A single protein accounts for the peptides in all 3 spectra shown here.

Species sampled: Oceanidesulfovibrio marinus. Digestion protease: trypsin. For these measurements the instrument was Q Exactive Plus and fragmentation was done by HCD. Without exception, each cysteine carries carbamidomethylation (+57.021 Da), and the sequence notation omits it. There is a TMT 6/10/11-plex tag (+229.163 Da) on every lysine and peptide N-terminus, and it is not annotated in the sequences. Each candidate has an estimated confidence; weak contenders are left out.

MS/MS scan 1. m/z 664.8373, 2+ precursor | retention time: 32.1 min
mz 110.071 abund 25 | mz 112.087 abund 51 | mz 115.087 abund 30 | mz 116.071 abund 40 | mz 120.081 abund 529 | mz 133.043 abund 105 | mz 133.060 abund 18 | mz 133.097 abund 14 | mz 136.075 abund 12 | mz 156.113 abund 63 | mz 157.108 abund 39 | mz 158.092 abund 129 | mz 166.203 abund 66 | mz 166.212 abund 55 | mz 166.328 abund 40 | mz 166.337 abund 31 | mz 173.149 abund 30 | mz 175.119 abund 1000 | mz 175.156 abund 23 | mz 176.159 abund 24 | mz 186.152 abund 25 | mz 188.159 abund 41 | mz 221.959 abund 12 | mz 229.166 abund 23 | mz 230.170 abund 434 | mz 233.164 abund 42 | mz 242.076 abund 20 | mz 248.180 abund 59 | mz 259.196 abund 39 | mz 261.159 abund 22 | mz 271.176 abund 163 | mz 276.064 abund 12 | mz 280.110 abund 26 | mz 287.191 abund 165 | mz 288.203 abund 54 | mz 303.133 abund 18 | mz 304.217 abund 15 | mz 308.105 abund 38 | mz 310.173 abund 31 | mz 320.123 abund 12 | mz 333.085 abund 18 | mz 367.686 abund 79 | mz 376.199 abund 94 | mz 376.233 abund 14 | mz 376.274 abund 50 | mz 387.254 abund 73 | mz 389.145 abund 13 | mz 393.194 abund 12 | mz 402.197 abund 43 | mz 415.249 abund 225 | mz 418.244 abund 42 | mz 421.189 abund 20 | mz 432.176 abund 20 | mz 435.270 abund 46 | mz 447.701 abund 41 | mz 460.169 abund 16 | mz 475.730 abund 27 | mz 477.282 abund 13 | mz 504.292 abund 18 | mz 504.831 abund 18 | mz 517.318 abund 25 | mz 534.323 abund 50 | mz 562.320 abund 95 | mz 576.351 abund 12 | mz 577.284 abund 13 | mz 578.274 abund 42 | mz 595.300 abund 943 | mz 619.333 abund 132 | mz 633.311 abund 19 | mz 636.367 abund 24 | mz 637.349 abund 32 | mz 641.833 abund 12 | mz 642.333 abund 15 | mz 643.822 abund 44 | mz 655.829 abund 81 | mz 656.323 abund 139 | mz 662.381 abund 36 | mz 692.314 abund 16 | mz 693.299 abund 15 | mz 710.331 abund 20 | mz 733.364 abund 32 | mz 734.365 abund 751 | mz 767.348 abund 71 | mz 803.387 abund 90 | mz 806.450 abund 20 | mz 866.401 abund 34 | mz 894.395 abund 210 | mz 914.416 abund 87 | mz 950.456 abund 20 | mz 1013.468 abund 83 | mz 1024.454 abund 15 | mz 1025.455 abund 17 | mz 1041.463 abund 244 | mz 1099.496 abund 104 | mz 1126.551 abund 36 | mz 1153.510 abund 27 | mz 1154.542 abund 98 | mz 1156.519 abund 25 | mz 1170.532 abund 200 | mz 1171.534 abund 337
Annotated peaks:
| m/z | ion |
|---|---|
| 175.119 | y1 |
| 288.203 | y2 |
| 435.270 | y3 |
| 595.300 | y4 |
| 710.331 | y5 |
| 767.348 | y6 |
| 914.416 | y7 |
| 287.191 | b1 |
| 415.249 | b2 |
| 562.320 | b3 |
| 619.333 | b4 |
| 734.365 | b5 |
| 894.395 | b6 |
| 1041.463 | b7 |
| 1154.542 | b8 |
| 157.108 | y1-H2O |
| 158.092 | y1-NH3 |
| 271.176 | y2-NH3 |
| 418.244 | y3-NH3 |
| 578.274 | y4-NH3 |
| 692.314 | y5-H2O |
| 693.299 | y5-NH3 |
| 1025.455 | y8-NH3 |
| 259.196 | a1 |
| 387.254 | a2 |
| 534.323 | a3 |
| 866.401 | a6 |
| 1013.468 | a7 |
| 1126.551 | a8 |
| 655.829 | parent-H2O++ |
| 656.323 | parent-NH3++ |
| 233.164 | internal-FI-CO |
| 261.159 | internal-FI |
| 276.064 | internal-DC |
| 280.110 | internal-CF-CO |
| 308.105 | internal-CF |
| 320.123 | internal-FGD |
| 333.085 | internal-GDC |
| 421.189 | internal-CFI |
| 112.087 | immonium R-NH3 |
| 120.081 | immonium F |
| 133.043 | immonium C(cam) |
| 230.170 | tag ion |
Peptide: GQFGDCFIR - almost certain

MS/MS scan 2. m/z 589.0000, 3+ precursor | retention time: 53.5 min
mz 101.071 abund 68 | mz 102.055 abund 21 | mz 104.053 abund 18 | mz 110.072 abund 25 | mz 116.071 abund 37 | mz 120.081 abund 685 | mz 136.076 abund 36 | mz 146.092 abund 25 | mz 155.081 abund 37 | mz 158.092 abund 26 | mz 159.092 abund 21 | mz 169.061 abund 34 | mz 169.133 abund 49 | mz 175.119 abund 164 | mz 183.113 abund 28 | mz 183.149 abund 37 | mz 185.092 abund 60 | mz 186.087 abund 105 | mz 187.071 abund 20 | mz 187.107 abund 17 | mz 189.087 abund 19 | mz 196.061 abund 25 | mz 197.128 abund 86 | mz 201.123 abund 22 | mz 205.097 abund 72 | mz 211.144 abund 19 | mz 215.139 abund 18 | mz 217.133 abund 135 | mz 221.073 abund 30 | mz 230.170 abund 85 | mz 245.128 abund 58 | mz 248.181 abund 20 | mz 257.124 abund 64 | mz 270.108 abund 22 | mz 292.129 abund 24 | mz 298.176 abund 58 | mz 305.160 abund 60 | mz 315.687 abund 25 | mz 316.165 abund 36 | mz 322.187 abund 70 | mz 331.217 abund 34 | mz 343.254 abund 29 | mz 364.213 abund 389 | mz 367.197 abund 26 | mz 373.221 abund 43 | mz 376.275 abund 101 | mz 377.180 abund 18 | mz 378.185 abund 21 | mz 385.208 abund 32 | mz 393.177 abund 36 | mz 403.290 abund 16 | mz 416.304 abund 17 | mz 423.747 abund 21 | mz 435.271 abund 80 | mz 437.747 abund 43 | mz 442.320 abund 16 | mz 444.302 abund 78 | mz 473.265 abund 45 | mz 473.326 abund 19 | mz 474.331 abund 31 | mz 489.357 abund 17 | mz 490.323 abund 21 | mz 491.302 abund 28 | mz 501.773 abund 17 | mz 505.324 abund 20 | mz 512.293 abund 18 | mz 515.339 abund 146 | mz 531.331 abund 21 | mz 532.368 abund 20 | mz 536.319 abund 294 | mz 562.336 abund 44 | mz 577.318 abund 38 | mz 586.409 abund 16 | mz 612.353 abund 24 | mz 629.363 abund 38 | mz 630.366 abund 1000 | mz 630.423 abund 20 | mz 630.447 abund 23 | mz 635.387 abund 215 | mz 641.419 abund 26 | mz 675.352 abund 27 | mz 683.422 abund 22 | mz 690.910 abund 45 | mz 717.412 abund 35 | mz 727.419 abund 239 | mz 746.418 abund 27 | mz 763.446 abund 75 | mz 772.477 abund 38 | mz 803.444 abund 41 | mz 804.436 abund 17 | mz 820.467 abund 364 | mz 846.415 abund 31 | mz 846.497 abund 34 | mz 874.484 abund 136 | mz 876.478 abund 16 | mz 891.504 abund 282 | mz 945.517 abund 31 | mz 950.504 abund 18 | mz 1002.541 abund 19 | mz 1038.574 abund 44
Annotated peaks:
| m/z | ion |
|---|---|
| 175.119 | y1 |
| 322.187 | y2 |
| 435.271 | y3 |
| 536.319 | y4 |
| 635.387 | y5 |
| 763.446 | y6 |
| 820.467 | y7 |
| 891.504 | y8 |
| 1038.574 | y9 |
| 331.217 | b1 |
| 444.302 | b2 |
| 515.339 | b3 |
| 630.366 | b4 |
| 727.419 | b5 |
| 874.484 | b6 |
| 945.517 | b7 |
| 1002.541 | b8 |
| 158.092 | y1-NH3 |
| 305.160 | y2-NH3 |
| 746.418 | y6-NH3 |
| 373.221 | y6-H2O++ |
| 803.444 | y7-NH3 |
| 437.747 | y8-NH3++ |
| 612.353 | b4-H2O |
| 416.304 | a2 |
| 846.497 | a6 |
| 183.113 | internal-VT-H2O |
| 186.087 | internal-GQ |
| 187.071 | internal-AD |
| 197.128 | internal-TL-H2O |
| 201.123 | internal-VT |
| 215.139 | internal-TL |
| 217.133 | internal-PF-CO |
| 245.128 | internal-PF |
| 257.124 | internal-AGQ |
| 316.165 | internal-PFA |
| 101.071 | immonium Q |
| 120.081 | immonium F |
| 230.170 | tag ion |
Peptide: TLADPFAGQVTLFR - almost certain

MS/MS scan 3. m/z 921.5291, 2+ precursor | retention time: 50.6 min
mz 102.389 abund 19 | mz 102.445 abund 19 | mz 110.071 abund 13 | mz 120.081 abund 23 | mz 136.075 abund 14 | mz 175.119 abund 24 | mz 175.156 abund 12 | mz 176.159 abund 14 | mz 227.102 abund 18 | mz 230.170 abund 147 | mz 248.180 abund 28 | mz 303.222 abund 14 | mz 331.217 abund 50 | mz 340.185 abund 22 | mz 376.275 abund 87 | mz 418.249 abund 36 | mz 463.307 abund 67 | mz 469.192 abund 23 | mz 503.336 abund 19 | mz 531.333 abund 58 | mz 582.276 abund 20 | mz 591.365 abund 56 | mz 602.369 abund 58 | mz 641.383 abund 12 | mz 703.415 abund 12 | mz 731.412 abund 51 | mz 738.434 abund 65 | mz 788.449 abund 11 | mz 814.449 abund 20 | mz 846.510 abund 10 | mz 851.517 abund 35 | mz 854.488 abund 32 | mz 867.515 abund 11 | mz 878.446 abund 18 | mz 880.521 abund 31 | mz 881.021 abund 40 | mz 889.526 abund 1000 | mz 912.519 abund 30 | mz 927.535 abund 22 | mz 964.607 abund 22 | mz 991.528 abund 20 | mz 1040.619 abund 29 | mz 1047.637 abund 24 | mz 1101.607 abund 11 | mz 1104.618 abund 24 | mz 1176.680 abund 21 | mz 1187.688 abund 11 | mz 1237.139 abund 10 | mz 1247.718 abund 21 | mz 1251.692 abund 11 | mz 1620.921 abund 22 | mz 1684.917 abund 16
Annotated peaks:
| m/z | ion |
|---|---|
| 376.275 | y1 |
| 463.307 | y2 |
| 591.365 | y3 |
| 738.434 | y4 |
| 851.517 | y5 |
| 964.607 | y6 |
| 331.217 | b1 |
| 418.249 | b2 |
| 531.333 | b3 |
| 602.369 | b4 |
| 731.412 | b5 |
| 878.446 | b6 |
| 991.528 | b7 |
| 1104.618 | b8 |
| 1251.692 | b9 |
| 1047.637 | y7-CH4SO |
| 1176.680 | y8-CH4SO |
| 1247.718 | y9-CH4SO |
| 814.449 | b6-CH4SO |
| 927.535 | b7-CH4SO |
| 1040.619 | b8-CH4SO |
| 1187.688 | b9-CH4SO |
| 303.222 | a1 |
| 503.336 | a3 |
| 703.415 | a5 |
| 889.526 | parent-CH4SO++ |
| 912.519 | parent-H2O++ |
| 120.081 | immonium F |
| 230.170 | tag ion |
Peptide: TSLAEM(ox)LLFQSK - almost certain

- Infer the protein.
  Elongation factor G (fusA, A0A6P1ZPD8).

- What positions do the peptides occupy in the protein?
  TSLAEMLLFQSK (22-33), TLADPFAGQVTLFR (306-319), GQFGDCFIR (495-503).

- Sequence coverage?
  35/686 residues (5%).